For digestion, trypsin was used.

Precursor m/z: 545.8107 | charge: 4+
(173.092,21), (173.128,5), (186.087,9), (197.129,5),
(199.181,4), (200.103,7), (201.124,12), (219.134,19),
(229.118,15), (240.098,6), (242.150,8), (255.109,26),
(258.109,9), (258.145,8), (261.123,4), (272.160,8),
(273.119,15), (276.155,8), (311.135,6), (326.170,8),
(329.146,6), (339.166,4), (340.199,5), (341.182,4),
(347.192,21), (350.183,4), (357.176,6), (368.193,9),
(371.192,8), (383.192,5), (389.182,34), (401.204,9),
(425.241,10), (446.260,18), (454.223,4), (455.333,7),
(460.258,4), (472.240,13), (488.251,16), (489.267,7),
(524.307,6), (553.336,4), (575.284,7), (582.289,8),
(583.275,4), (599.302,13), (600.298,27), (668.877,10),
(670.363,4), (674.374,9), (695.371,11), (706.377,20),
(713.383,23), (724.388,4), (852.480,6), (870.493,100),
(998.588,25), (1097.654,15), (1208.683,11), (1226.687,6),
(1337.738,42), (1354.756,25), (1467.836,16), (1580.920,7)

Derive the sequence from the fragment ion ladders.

The neutral mass of the precursor (m/z 545.8107, 4+) is 2179.214 Da.

y ladder, read from the C-terminal end, beginning with water plus a proton (19.018):
y2 276.155: +257.137 = tentatively E + K, or R + T, order unknown
y3 347.192: +71.037 = A
y4 446.260: +99.068 = V
y6 674.374: +228.114 = tentatively D + L/I, or E + V, order unknown
y8 870.493: +196.119 = tentatively P + V, order unknown
y9 998.588: +128.095 = K
y10 1097.654: +99.066 = V
y11 1226.687: +129.033 = E
y12 1354.756: +128.069 = Q
y13 1467.836: +113.080 = L/I
y14 1580.920: +113.084 = L/I
What is left from the last y ion to MH+: 599.30 = a gap of unknown composition

We read the b series from the N-terminus, starting from a proton (1.007):
b2 173.092: +172.085 = tentatively A + T, order unknown
b3 272.160: +99.068 = V
b4 401.204: +129.044 = E
b5 472.240: +71.036 = A
b6 600.298: +128.058 = Q
b7 713.383: +113.085 = L/I

The steps fix {172.085}VEAQLLQEVK{196.119}{228.114}VA{257.137}, where a mass stands for residues that they leave open. L = Leu or Ile.

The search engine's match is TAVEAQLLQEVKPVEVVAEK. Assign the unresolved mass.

172.085: TA, 172.085 by calculation
196.119: PV, 196.121 by calculation
228.114: EV, 228.111 by calculation
257.137: EK, 257.138 by calculation
Its calculated mass is 2179.210 Da, and the precursor gives 2179.214.

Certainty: high, 99%
Ions assigned: y2+ (276.155); y3+ (347.192); y4+ (446.260); y6+ (674.374); y8+ (870.493); y9+ (998.588); y10+ (1097.654); y11+ (1226.687); y12+ (1354.756); y13+ (1467.836); y14+ (1580.920); b2+ (173.092); b3+ (272.160); b4+ (401.204); b5+ (472.240); b6+ (600.298); b7+ (713.383); y2-H2O+ (258.145); y8-H2O+ (852.480); y11-H2O+ (1208.683); y12-NH3+ (1337.738); y12-H2O++ (668.877); b4-H2O+ (383.192); b6-H2O+ (582.289); b6-NH3+ (583.275); b7-H2O+ (695.371); internal PV (197.129); internal AQ (200.103); internal VE-CO (201.124); internal VE (229.118); internal QE-H2O (240.098); internal QL (242.150); internal QE (258.109); internal EAQ-H2O (311.135); internal PVE (326.170); internal EAQ (329.146); internal QEV-H2O (339.166); internal QEV (357.176); internal LQE (371.192); internal PVEV (425.241); internal PVEVV (524.307)